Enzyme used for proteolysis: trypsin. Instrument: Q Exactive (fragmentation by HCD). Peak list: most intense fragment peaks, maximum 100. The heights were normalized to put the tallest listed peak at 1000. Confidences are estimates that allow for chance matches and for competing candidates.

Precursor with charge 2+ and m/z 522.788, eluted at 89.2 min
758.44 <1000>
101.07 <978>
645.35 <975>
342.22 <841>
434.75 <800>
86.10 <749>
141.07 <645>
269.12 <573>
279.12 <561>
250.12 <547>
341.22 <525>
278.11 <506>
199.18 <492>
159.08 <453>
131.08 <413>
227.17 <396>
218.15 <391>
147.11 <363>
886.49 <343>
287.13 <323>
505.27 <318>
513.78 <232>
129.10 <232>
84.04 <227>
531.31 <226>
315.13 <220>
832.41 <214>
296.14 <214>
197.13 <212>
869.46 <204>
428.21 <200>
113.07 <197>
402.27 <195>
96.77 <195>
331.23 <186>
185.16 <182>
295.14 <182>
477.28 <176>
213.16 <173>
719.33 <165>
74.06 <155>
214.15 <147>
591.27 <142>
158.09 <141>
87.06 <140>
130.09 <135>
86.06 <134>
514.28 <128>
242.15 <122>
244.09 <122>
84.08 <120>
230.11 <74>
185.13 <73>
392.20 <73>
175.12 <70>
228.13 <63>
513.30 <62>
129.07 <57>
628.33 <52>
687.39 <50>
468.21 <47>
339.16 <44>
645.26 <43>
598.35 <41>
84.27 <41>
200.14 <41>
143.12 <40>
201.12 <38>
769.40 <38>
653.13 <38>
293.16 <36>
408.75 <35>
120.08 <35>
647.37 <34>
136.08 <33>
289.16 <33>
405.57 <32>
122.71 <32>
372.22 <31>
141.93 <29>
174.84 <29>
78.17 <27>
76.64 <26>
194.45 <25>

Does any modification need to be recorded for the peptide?
No modifications to list.

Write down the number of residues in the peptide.
It has 10 residues.

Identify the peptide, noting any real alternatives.
GTQINEALAK
Match probability: 99%
Other contenders: none in contention

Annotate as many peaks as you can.
147.11  y1
218.15  y2
331.23  y3
402.27  y4
531.31  y5
645.35  y6
758.44  y7
886.49  y8
159.08  b2
287.13  b3
129.10  y1-H2O
130.09  y1-NH3
200.14  y2-H2O
201.12  y2-NH3
513.30  y5-H2O
628.33  y6-NH3
434.75  y8-H2O 2+
141.07  b2-H2O
269.12  b3-H2O
131.08  a2
513.78  precursor-H2O 2+
514.28  precursor-NH3 2+
185.13  AL internal
214.15  QI-CO internal
228.13  IN internal
230.11  TQ internal
242.15  QI internal
244.09  NE internal
315.13  NEA internal
428.21  INEA internal
74.06  imm T
84.04  imm E-H2O
84.08  imm K-NH3
86.10  imm L/I
87.06  imm N
101.07  imm Q

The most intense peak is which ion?
m/z 758.44 is labelled y7, which refers to the last 7 residues (INEALAK), charge 1+.

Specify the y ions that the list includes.
y1, y2, y3, y4, y5, y6, y7 and y8.